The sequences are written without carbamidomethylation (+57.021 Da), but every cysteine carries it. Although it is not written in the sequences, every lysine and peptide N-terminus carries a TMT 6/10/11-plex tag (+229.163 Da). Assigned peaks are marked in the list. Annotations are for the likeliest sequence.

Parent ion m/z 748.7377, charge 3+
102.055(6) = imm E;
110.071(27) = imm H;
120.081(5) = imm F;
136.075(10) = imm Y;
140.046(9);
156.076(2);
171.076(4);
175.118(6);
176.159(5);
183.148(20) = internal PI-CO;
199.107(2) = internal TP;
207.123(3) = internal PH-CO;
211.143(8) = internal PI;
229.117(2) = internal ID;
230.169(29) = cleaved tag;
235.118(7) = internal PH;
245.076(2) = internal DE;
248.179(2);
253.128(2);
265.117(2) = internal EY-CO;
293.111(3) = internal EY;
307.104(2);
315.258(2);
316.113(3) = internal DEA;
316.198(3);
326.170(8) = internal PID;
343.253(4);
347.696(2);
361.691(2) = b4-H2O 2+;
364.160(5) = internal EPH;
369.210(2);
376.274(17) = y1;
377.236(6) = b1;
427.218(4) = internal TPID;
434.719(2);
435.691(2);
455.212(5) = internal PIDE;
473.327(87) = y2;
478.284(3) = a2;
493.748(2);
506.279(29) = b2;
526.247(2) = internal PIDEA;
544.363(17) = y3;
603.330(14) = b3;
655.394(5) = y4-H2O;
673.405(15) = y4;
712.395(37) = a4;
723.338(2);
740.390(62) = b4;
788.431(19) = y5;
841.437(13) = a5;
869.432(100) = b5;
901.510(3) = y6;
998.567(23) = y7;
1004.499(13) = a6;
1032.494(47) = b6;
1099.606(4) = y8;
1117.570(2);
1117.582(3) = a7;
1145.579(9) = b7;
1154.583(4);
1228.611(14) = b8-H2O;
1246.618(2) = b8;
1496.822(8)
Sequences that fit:
  FEPHEYLTPIDEAPK, 0.99
Molecular formula: C99[13C]8H160N20[15N]2O30
Precursor error: +1.5 ppm
Backbone bonds with an ion: 14 of 14
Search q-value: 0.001
Protein: Rho GDP-dissociation inhibitor 3 (NEMVEDRAFT_v1g170702, A7SHH6)
Location: 154-168

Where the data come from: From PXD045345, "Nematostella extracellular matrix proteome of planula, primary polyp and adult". The sample was obtained from Nematostella vectensis. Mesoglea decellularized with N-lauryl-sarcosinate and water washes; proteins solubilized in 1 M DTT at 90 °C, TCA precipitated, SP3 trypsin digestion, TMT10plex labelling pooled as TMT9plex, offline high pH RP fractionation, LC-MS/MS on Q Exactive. Sample details: material: decellularized mesoglea (extracellular matrix). Proteolysis: trypsin. What were the spectra measured on? Q Exactive.